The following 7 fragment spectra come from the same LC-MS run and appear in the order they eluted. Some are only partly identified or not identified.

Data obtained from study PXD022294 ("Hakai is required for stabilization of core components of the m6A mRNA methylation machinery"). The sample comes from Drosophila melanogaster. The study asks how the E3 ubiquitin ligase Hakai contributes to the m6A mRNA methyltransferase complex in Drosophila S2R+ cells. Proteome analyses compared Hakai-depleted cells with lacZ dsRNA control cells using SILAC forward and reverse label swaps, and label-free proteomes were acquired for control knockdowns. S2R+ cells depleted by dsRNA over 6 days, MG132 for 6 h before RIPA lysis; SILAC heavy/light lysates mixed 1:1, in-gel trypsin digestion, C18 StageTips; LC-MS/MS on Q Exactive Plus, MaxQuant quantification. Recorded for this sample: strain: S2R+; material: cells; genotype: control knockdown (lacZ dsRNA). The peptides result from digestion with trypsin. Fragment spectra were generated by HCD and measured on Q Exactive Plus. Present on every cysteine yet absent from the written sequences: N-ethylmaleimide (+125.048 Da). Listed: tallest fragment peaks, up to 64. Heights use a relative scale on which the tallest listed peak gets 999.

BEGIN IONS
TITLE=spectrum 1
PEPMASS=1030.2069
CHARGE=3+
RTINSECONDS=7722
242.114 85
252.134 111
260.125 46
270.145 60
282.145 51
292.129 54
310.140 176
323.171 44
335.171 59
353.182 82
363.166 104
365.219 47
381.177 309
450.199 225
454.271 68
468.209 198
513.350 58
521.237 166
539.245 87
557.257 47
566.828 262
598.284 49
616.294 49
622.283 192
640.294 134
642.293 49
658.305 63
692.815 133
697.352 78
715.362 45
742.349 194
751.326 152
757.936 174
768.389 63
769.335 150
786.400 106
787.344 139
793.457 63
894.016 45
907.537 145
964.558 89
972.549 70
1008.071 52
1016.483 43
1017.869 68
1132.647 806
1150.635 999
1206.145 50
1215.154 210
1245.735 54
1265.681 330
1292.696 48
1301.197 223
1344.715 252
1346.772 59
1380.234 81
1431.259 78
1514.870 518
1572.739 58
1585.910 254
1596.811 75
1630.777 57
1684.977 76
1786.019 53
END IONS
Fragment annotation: {"int TAS-18": 242.114, "int GPP": 252.134, "int TAS": 260.125, "int PTA": 270.145, "b3-18": 310.140, "int PAGP": 323.171, "b4-18": 381.177, "y8^2": 454.271, "b5-18": 468.209, "y4": 513.350, "b6-18": 539.245, "b6": 557.257, "y11^2": 566.828, "b7-18": 640.294, "b7": 658.305, "y15^2": 757.936, "b8-18": 769.335, "b8": 787.344, "y16^2": 793.457, "y8": 907.537, "y9": 964.558, "y20^2": 972.549, "y21^2": 1008.071, "y11": 1132.647, "y24^2": 1150.635, "y25-18^2": 1206.145, "y25^2": 1215.154, "y12": 1245.735, "y26^2": 1265.681, "y27-17^2": 1292.696, "y27^2": 1301.197, "y28^2": 1344.715, "y13": 1346.772, "y29^2": 1380.234, "y15": 1514.870, "b17": 1572.739, "y16": 1585.910, "y17": 1684.977, "y18": 1786.019}
Proposed sequence: EPTASATEPSTASATVAPATLPAGPPAEPIKR picked at isotope +2, secure, 99%

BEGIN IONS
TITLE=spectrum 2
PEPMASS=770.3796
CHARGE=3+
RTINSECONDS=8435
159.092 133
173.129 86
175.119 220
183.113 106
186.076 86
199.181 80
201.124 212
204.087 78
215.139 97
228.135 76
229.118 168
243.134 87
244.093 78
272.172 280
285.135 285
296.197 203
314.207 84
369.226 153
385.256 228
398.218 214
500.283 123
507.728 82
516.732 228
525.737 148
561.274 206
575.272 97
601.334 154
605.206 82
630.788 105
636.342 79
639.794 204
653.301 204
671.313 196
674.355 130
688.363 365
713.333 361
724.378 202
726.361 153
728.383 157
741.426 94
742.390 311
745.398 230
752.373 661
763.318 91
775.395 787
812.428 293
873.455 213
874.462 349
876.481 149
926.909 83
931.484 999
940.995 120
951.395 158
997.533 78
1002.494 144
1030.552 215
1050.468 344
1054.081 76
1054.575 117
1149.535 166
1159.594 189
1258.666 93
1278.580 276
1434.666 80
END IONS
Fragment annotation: {"Imm-W": 159.092, "int TV-28": 173.129, "y1": 175.119, "int TV-18": 183.113, "int TV": 201.124, "int VE": 229.118, "y2": 272.172, "y3": 385.256, "y4": 500.283, "b9-18^2": 516.732, "b9^2": 525.737, "b10^2": 575.272, "y5": 601.334, "b11-18^2": 630.788, "b11^2": 639.794, "y6": 688.363, "b6": 763.318, "y7": 775.395, "y8": 874.462, "y9": 931.484, "b8": 951.395, "y10": 1030.552, "b9": 1050.468, "b10": 1149.535, "y11": 1159.594, "y12": 1258.666, "b11": 1278.580, "b13": 1434.666}
Proposed sequence: GRWSM[Oxidation]ESTVVEVGVSSTDLPR picked at isotope +1, favoured, 80%; alternatively GRW[Oxidation]SMESTVVEVGVSSTDLPR picked at isotope +1, outside chance, 20%

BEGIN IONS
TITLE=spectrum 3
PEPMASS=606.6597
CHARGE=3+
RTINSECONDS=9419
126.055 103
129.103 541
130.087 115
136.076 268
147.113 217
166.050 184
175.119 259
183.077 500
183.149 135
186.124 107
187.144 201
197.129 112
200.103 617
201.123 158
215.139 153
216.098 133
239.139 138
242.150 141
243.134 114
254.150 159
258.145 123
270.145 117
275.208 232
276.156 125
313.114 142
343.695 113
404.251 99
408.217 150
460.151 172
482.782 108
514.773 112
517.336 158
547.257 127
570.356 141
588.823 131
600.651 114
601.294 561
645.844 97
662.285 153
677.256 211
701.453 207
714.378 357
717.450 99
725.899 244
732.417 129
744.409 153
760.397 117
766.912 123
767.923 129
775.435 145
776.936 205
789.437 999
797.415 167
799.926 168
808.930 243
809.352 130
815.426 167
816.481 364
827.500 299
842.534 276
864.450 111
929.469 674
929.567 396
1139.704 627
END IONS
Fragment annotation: {"y1-18": 129.103, "y1-17": 130.087, "y1": 147.113, "b2-17": 183.077, "b2": 200.103, "y2": 275.208, "y3": 404.251, "y4": 517.336, "y10^2": 570.356, "b6": 677.256, "y6": 701.453, "y13^2": 744.409, "y14-64^2": 776.936, "y14-18^2": 799.926, "y14^2": 808.930, "y7": 816.481, "y15-17^2": 864.450, "y8": 929.567, "y10": 1139.704}
Proposed sequence: AQESNM[Oxidation]PLLDAILEKK picked at isotope +2, secure, 99%

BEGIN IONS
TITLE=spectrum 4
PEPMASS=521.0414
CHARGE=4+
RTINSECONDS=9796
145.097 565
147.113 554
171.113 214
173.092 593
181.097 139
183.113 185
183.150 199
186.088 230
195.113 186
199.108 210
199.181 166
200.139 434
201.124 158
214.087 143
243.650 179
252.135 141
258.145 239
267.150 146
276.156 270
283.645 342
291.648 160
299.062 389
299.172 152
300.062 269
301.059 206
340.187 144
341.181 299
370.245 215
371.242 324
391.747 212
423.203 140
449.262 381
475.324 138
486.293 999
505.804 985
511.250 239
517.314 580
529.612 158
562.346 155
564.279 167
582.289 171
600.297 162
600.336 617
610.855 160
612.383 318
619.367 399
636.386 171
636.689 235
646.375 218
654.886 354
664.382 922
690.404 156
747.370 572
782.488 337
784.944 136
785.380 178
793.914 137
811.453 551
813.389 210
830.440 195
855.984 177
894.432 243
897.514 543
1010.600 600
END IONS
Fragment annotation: {"a2": 145.097, "y1": 147.113, "int GI": 171.113, "b2": 173.092, "int TP-18": 181.097, "int SL-18": 183.113, "int AN": 186.088, "int TP": 199.108, "int SL": 201.124, "b3-18": 252.135, "int ANI": 299.172, "int PTAA": 341.181, "y7^2": 391.747, "y8^2": 449.262, "y4": 475.324, "y9^2": 505.804, "y10^2": 562.346, "b7-18": 582.289, "b7": 600.297, "y11-17^2": 610.855, "y5": 612.383, "y11^2": 619.367, "y19^3": 636.689, "y12-17^2": 646.375, "y12^2": 654.886, "y13^2": 690.404, "y7": 782.488, "y16-17^2": 811.453, "y8": 897.514, "y9": 1010.600}
Proposed sequence: ATPTAASTAANILDGIHSLKK picked at isotope +1, secure, 99%

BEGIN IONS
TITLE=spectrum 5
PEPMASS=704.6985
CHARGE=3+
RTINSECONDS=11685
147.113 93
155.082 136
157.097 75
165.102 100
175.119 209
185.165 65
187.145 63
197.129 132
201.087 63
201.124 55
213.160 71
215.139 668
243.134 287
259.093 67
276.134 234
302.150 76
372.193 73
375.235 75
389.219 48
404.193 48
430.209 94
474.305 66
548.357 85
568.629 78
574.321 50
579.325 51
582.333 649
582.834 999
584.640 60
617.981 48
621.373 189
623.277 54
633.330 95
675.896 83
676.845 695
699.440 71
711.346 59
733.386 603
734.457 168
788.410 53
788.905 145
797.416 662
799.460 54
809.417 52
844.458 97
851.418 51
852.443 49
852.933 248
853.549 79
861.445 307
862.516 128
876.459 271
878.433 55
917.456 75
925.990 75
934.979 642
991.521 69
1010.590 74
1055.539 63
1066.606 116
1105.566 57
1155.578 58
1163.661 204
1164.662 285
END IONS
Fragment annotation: {"y1": 175.119, "int IS": 201.124, "a2": 215.139, "b2": 243.134, "int FQ": 276.134, "b3-18": 372.193, "int IFQ": 389.219, "int FQQ": 404.193, "y4": 548.357, "y10^2": 633.330, "y11^2": 676.845, "y12^2": 733.386, "y13-18^2": 788.410, "y13-17^2": 788.905, "y13^2": 797.416, "y14-18^2": 852.443, "y14-17^2": 852.933, "y14^2": 861.445, "y15^2": 934.979, "y16^2": 991.521}
Proposed sequence: EIFQQISSETERDFLLR picked at isotope +1, secure, 99%

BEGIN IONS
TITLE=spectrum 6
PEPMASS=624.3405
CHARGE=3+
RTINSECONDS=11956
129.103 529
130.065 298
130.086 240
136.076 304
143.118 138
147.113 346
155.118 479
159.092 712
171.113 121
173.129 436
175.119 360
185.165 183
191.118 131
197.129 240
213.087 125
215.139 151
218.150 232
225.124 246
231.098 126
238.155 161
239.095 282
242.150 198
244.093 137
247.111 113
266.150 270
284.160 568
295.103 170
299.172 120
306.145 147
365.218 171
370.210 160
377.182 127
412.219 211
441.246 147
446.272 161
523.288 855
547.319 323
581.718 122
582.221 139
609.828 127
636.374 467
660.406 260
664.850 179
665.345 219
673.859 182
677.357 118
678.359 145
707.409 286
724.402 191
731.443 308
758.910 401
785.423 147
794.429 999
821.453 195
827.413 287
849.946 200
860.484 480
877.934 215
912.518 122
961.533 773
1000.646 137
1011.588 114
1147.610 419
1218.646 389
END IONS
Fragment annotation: {"y1-18": 129.103, "y1-17": 130.086, "int GI-28": 143.118, "y1": 147.113, "Imm-W": 159.092, "int GI": 171.113, "int LT-18": 197.129, "int TE-18": 213.087, "int LT": 215.139, "int TE": 231.098, "int IQ": 242.150, "b2-18": 266.150, "b2": 284.160, "int GIQ": 299.172, "int QAGI": 370.210, "b4": 412.219, "y4": 446.272, "y5": 547.319, "y11^2": 609.828, "y6": 660.406, "y12-18^2": 664.850, "y12-17^2": 665.345, "y12^2": 673.859, "b7": 724.402, "y7": 731.443, "y14^2": 758.910, "y15-18^2": 785.423, "y15^2": 794.429, "y16-17^2": 849.946, "y8": 860.484, "y9": 961.533, "y10": 1147.610, "y11": 1218.646}
Proposed sequence: [Acetyl]-LQAGIQAWTEALTGNKK, favoured, 75%

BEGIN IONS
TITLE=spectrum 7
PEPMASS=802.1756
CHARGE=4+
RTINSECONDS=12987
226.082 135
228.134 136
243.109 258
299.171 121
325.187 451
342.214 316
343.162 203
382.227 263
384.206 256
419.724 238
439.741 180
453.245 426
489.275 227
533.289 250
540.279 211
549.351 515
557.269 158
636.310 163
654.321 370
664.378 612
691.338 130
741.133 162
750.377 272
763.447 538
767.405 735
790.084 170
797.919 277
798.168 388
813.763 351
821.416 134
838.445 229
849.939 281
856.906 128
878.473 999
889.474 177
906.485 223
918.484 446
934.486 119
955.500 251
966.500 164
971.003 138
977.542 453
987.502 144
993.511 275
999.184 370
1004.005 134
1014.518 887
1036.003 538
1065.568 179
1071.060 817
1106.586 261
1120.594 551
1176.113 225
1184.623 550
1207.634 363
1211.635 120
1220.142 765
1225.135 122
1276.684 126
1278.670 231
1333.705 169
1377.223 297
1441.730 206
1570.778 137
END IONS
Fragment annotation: {"int NI": 228.134, "int NQ": 243.109, "int NIA": 299.171, "b3": 325.187, "y6^2": 382.227, "y7^2": 439.741, "b4": 453.245, "y8^2": 489.275, "b5": 540.279, "y4": 549.351, "b6-18": 636.310, "b6": 654.321, "y5": 664.378, "b7-17": 750.377, "y6": 763.447, "b7": 767.405, "y20^3": 790.084, "precursor-17^4": 797.919, "precursor-17^4+i": 798.168, "y21^3": 813.763, "b8-17": 821.416, "b8": 838.445, "y14^2": 849.939, "y7": 878.473, "y23^3": 889.474, "y15^2": 906.485, "y24^3": 918.484, "b17-18^2": 955.500, "b9": 966.500, "y16^2": 971.003, "y8": 977.542, "y26^3": 999.184, "y17^2": 1014.518, "b10": 1065.568, "y18^2": 1071.060, "y9": 1106.586, "y19^2": 1120.594, "y20-17^2": 1176.113, "y20^2": 1184.623, "y10": 1207.634, "y21-17^2": 1211.635, "y21^2": 1220.142, "y22^2": 1276.684, "y11": 1278.670, "y23^2": 1333.705, "y24^2": 1377.223, "y12": 1441.730, "y13": 1570.778}
Proposed sequence: [Delta:H(2)C(2)]-LANQSNIAQVLSELKEYATEVDVDFVRK, uncertain, 50%